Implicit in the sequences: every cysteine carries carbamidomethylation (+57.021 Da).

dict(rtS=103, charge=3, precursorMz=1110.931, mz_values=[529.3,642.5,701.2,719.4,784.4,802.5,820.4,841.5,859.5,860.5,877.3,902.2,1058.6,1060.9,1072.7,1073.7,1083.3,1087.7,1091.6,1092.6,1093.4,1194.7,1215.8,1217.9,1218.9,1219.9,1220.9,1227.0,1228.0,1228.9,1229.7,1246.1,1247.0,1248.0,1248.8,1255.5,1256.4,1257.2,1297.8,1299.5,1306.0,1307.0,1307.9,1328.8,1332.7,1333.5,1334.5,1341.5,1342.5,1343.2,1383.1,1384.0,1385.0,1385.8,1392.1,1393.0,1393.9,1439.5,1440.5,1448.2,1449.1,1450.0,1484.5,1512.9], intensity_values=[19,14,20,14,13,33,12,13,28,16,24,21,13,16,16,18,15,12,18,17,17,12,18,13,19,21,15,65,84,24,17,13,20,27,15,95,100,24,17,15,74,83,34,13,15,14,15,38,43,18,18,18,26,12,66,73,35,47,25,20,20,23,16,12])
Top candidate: M[Oxidation]GSAALTATGPVLNVLPLAVNLH[Oxidation]ATEDLPTLAK
Chance of being right: 0.25
Other possibilities: M[Oxidation]GSAALTATGPVLNVLP[Oxidation]LAVNLHATEDLPTLAK - 0.05
The doubt is over which residue is modified.
Observed mass: 3329.771 Da
Peak identities, assuming the first: 529.3 [y5], 642.5 [y6], 701.2 [b8-H2O], 719.4 [b8], 802.5 [b9-H2O], 820.4 [b9], 859.5 [b10-H2O], 860.5 [b10-H2O M+1], 877.3 [b10], 1058.6 [y10], 1060.9 [b22++], 1228.0 [y23++], 1256.4 [y24++], 1307.0 [y25++], 1342.5 [y26++], 1393.0 [y27++], 1512.9 [b16]

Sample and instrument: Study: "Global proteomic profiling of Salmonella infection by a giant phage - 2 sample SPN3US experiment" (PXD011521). Enzyme used for proteolysis: trypsin. These spectra were measured on LTQ Orbitrap Velos. MS2 resolution: low (0.5 m/z tolerance).